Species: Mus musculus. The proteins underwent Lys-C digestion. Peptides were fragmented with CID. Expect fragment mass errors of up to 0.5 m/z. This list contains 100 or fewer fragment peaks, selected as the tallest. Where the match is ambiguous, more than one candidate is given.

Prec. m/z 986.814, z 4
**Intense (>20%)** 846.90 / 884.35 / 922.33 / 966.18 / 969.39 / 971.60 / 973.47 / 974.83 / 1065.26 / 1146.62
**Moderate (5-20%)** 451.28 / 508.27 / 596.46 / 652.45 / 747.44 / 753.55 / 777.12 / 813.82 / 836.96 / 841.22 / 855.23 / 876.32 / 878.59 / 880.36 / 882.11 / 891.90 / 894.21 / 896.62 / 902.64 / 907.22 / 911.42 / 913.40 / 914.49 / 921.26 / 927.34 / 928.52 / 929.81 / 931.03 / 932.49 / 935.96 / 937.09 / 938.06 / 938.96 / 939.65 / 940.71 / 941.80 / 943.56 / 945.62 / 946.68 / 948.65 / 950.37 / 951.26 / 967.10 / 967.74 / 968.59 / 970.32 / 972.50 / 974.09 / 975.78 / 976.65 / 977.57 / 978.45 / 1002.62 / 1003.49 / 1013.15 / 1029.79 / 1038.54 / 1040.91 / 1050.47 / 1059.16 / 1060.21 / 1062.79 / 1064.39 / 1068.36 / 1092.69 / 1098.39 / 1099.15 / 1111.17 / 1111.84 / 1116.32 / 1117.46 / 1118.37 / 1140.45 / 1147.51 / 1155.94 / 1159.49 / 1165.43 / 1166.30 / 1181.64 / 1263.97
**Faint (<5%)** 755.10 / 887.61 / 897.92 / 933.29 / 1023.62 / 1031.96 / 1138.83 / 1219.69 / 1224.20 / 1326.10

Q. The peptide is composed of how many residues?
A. 31 residues.

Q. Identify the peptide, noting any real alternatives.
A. [+304.2071]-SLPVFPFREELLAAIANHQVLIIEGETGSGK[+304.2071]
Estimated probability: 98%

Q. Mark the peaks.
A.
451.28 y1
508.27 y2
652.45 y4
753.55 y5
939.65 y7
1068.36 y8
1181.64 y9
943.56 y15 2+
945.62 b6
1092.69 b7
938.06 b14 2+
1155.94 b18 2+
846.90 b20 3+
884.35 b21 3+
922.33 b22 3+
1117.46 b28 3+
813.82 y21 3+ or b19 3+
1146.62 b29 3+ or b18-H2O 2+

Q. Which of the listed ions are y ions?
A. y1, y2, y4, y5, y7, y8, y9 and y15.

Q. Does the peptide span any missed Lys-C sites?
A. Missed cleavages: none.

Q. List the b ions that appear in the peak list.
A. b6, b7, b14, b18, b20, b21, b22 and b28.

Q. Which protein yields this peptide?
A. Pre-mRNA-splicing factor ATP-dependent RNA helicase DHX16 (Dhx16, Q921Y1), residues 401 to 431; it is shared, with other genes numbering 1.